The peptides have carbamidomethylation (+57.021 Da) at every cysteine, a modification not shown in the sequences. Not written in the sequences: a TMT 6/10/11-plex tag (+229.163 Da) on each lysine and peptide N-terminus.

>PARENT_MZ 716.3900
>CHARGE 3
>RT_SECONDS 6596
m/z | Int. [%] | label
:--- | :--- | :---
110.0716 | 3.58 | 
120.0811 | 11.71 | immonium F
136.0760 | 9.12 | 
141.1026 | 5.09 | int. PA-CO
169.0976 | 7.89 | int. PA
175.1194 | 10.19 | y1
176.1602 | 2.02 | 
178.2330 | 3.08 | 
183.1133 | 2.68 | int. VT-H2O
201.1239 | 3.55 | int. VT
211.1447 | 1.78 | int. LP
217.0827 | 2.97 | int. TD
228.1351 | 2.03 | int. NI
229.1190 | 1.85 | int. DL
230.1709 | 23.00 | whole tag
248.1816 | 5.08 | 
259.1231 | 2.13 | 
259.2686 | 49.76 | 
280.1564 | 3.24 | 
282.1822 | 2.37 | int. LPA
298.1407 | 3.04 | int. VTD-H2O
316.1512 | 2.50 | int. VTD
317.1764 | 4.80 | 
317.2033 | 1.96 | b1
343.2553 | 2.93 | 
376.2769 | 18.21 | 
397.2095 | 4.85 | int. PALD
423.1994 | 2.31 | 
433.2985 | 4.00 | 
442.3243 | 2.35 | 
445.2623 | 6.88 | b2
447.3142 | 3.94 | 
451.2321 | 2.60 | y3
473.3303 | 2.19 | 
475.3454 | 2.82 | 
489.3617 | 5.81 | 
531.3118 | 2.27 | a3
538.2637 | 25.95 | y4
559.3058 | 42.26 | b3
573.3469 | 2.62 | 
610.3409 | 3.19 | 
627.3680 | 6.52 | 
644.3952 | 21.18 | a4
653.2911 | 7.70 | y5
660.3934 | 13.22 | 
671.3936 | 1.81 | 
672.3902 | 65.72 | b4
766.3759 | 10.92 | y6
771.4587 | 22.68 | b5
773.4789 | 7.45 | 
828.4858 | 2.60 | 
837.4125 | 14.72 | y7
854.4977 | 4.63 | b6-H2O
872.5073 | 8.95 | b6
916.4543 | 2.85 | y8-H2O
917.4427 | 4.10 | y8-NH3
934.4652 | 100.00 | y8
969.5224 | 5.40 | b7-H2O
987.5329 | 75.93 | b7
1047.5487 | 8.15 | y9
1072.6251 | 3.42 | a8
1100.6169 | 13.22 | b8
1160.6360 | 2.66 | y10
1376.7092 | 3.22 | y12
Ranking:
* SQNIVTDLLPALDSFER (99%)
PTMs: only the fixed ones
Formula: C92[13C]4H156N23[15N]O31
Theoretical neutral mass: 2146.1473 Da
Precursor mass error: +0.4 ppm
Intensity explained: 77%
Species: Bacillus subtilis
Observed mass: 2146.148 Da

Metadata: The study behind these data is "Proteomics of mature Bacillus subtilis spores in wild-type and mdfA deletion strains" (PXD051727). The sample was obtained from Bacillus subtilis PY79. Conditions of this sample: strain: PY79; material: mature spores; extract: high pH reversed-phase peptide fraction; fraction: 5. Digested with trypsin. Acquisition instrument: Orbitrap Fusion.